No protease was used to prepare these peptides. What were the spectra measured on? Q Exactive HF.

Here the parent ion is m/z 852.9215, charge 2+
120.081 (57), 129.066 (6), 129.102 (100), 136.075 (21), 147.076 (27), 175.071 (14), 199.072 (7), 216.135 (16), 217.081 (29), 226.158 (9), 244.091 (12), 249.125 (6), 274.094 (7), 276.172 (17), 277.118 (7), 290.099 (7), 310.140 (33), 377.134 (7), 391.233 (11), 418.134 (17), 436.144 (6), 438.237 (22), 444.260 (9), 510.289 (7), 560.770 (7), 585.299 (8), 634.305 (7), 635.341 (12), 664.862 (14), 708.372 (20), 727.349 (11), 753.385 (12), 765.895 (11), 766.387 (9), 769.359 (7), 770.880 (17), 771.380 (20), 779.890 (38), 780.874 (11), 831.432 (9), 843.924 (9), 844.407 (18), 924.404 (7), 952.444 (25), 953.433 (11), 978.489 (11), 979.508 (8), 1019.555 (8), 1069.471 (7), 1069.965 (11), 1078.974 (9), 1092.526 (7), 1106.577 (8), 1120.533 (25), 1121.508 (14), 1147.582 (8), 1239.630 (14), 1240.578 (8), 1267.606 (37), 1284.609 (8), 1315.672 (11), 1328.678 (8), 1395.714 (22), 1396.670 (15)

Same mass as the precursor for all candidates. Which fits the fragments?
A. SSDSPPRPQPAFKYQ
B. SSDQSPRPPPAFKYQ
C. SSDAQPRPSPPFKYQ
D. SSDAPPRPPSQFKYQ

A.

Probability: 0.99
Assigned peaks: 120.081 F immonium, 129.066 y1-H2O, 136.075 Y immonium, 147.076 y1, 175.071 b2, 276.172 internal FK, 290.099 b3, 310.140 y2, 377.134 b4, 438.237 y3, 444.260 internal PAFK, 560.770 b11++, 585.299 y4, 634.305 b12++, 664.862 y11++, 708.372 y12++, 727.349 b7, 753.385 y6, 765.895 y13++, 770.880 b14-H2O++, 771.380 b14-NH3++, 779.890 b14++, 843.924 p-H2O++, 844.407 p-NH3++, 952.444 b9, 978.489 y8, 1120.533 b11, 1267.606 b12, 1395.714 b13